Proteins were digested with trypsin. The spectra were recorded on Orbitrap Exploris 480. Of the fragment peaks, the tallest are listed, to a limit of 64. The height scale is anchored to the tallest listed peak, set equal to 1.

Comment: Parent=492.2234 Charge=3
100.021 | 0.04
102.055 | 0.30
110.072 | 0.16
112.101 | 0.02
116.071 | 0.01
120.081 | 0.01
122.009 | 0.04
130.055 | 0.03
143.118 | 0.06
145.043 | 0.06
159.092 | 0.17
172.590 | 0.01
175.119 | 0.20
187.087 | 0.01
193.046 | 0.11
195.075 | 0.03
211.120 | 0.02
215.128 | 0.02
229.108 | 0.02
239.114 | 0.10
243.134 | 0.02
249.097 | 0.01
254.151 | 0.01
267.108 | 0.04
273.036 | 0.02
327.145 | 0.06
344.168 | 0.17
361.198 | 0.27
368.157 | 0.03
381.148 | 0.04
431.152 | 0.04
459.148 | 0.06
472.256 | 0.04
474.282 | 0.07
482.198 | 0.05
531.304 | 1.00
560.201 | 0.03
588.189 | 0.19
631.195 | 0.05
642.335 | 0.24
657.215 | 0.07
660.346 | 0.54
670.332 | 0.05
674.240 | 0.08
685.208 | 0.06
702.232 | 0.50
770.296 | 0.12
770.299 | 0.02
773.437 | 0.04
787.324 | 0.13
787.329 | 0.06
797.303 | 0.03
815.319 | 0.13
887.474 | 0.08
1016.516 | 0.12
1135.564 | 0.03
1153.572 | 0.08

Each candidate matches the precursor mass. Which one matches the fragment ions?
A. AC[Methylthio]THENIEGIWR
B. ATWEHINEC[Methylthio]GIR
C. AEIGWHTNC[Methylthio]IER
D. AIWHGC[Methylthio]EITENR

Choose A, AC[Methylthio]THENIEGIWR. Matched b and y ions per candidate: 13 for A, 1 for B, 1 for C and 1 for D.

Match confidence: very high
Explained peaks: y4 531.304, y5 660.346, b6 702.232, imm E 102.055, y2 361.198, y5-H2O 642.335, y1 175.119, b5 588.189, y2-NH3 344.168, imm W 159.092, imm H 110.072, b7 815.319, a7 787.324, y8 1016.516, a2 193.046, internal TH 239.114, y9 1153.572, a6 674.240, y7 887.474, y3 474.282, b4 459.148, b6-NH3 685.208, internal THEN 482.198, y6 773.437, internal HEN 381.148, internal HE 267.108, a4 431.152, internal THE 368.157, y9-H2O 1135.564, b7-H2O 797.303, internal TH-CO 211.120, internal IE 243.134, y2-NH3²⁺ 172.590, internal HE-H2O 249.097